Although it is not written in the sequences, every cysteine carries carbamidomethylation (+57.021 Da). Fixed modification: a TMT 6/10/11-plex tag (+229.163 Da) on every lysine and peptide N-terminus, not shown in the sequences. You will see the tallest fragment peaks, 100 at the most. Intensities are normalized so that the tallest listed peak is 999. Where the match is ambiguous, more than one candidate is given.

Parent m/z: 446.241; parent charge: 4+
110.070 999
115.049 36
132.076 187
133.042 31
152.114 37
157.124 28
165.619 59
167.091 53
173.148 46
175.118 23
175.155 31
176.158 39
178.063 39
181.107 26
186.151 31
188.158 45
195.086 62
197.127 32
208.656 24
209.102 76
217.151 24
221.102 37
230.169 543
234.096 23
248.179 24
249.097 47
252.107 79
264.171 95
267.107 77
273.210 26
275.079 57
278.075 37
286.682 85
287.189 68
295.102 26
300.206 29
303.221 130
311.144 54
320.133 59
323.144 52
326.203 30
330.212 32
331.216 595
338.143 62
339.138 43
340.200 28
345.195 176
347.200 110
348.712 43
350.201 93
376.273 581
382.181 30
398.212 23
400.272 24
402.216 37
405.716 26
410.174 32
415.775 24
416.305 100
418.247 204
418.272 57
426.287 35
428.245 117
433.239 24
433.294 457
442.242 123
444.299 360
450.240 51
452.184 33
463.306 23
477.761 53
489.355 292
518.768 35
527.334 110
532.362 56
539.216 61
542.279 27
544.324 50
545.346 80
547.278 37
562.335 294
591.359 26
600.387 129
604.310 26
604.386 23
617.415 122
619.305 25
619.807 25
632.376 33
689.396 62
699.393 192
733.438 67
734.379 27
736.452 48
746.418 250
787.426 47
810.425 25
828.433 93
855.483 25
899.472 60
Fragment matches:
Imm-H 110.070
int GG 115.049
int GH-CO 167.091
int HA-CO 181.107
int GH 195.086
int HA 209.102
y2++ 217.151
whole tag 230.169
int EH-H2O 249.097
int GGH 252.107
int EH 267.107
a1+ 303.221
int HAE-H2O 320.133
int GGHA 323.144
b1+ 331.216
int HAE 338.143
int SGGH 339.138
y4++ 350.201
y1+ 376.273
y5-H2O++ 405.716
a2+ 416.305
b2-H2O+ 426.287
b7-H2O++ 433.239
y2+ 433.294
b7++ 442.242
b2+ 444.299
y6++ 450.240
b8++ 477.761
y7++ 518.768
b3-H2O+ 527.334
b9++ 542.279
y3-H2O+ 544.324
b3+ 545.346
y8++ 547.278
y3+ 562.335
a4+ 604.386
y10++ 619.305
y10++ isotope 619.807
b4+ 632.376
b5+ 689.396
y4+ 699.393
b6+ 746.418
y5-H2O+ 810.425
y5+ 828.433
y6+ 899.472
Best hit: TLTSGGHAEHEGK (99%)
Theoretical neutral mass: 1780.9474 Da
Intensity explained: 67%
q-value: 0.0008
Precursor neutral mass: 1780.935 Da

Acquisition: The peptides come from proteins digested with trypsin. Frag. method: HCD.